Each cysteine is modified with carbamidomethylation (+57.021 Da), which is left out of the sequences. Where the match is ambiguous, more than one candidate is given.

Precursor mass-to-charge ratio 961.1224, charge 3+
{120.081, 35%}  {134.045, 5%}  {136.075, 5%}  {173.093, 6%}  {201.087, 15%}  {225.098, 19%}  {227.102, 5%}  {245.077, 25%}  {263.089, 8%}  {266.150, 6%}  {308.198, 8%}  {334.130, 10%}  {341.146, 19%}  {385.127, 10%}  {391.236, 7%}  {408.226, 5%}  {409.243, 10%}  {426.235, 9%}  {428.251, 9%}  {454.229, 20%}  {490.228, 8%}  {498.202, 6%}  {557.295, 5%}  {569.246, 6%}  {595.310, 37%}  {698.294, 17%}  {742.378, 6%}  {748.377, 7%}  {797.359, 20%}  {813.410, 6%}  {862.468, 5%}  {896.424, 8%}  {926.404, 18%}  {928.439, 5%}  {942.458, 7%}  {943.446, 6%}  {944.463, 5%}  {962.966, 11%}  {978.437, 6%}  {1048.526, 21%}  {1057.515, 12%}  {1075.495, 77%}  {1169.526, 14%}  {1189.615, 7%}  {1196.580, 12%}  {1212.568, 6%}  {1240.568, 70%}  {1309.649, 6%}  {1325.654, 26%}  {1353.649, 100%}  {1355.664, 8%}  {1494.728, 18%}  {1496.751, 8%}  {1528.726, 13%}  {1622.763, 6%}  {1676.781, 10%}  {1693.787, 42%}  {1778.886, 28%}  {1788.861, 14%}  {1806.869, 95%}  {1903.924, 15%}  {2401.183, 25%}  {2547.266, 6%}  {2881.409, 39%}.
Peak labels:
120.081: imm(F)
134.045: y1
173.093: TA internal
201.087: AE internal
225.098: b2
227.102: PE internal
245.077: y2-H2O
263.089: y2
308.198: LPP internal
334.130: y3
341.146: PEN internal
385.127: b3
409.243: PPLT internal
428.251: KDAI internal
454.229: IPEN internal
569.246: b5
595.310: PPLTAD internal
698.294: b6
797.359: b7
926.404: b8
978.437: y9
1048.526: b19-H2O(2+)
1075.495: y10
1169.526: b10
1212.568: a11
1240.568: b11
1325.654: a12
1353.649: b12
1528.726: y14
1676.781: b15-NH3
1693.787: b15
1778.886: a16
1788.861: b16-H2O
1806.869: b16
1903.924: b17
2401.183: b22
Sequences that fit:
1. SHCIAEVEKDAIPENLPPLTADFAED (0.99)
Modifications: only the fixed ones | Monoisotopic mass: 2880.3488 Da | Precursor mass error: -1.2 ppm | Source protein: Albumin (ALB, P02769) | Residues: 310-335 | Neutral mass: 2880.345 Da | Specificity: one end was not made by the enzyme | Stretches of unproven order: S1-H2, I4-A5, K9-D10, P13-N15, P18-D22

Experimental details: This sample is of Homo sapiens origin. Recorded for this sample: strain: HEK293T; material: cell lysate immunoprecipitate; genotype: overexpression of tagged ZMYND8, ubiquitin and SPOP. Proteolysis: trypsin. Spectra from LTQ Orbitrap Elite. Multiply charged fragments may be listed at their singly charged m/z, since the data were charge-deconvoluted.